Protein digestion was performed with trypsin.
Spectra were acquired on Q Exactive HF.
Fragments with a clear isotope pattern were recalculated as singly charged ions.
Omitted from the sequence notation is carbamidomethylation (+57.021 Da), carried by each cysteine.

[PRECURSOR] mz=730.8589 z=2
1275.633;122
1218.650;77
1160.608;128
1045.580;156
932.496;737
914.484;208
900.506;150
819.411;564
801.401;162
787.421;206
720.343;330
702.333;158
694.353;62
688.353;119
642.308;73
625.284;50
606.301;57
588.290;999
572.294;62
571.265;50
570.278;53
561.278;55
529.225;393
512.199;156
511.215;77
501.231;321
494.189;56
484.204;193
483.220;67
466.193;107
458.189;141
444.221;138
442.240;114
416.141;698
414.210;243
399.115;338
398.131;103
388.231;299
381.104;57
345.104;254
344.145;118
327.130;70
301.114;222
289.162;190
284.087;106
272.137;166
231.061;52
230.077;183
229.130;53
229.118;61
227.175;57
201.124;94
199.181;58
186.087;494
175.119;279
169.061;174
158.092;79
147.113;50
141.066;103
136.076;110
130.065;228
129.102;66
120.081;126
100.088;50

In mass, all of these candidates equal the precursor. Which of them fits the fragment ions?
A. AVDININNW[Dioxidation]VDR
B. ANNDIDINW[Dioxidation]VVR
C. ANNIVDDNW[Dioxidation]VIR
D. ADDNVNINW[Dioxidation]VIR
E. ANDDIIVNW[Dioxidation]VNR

Choose E, ANDDIIVNW[Dioxidation]VNR.

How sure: 0.90
Fragment assignments: [(158.092, "a2"), (169.061, "b2-NH3"), (175.119, "y1"), (186.087, "b2"), (199.181, "int II-CO"), (201.124, "int DI-CO"), (227.175, "int II"), (229.118, "int DI"), (230.077, "int ND"), (231.061, "int DD"), (272.137, "y2-NH3"), (284.087, "b3-NH3"), (289.162, "y2"), (301.114, "b3"), (344.145, "int DDI"), (345.104, "int NDD"), (388.231, "y3"), (398.131, "b4-H2O"), (399.115, "b4-NH3"), (416.141, "b4"), (458.189, "int NDDI"), (501.231, "a5"), (511.215, "b5-H2O"), (512.199, "b5-NH3"), (529.225, "b5"), (572.294, "y9-NH3++"), (588.290, "y4-H2O"), (606.301, "y4"), (625.284, "b6-NH3"), (642.308, "b6"), (720.343, "y5"), (819.411, "y6"), (932.496, "y7"), (1045.580, "y8"), (1160.608, "y9"), (1275.633, "y10")]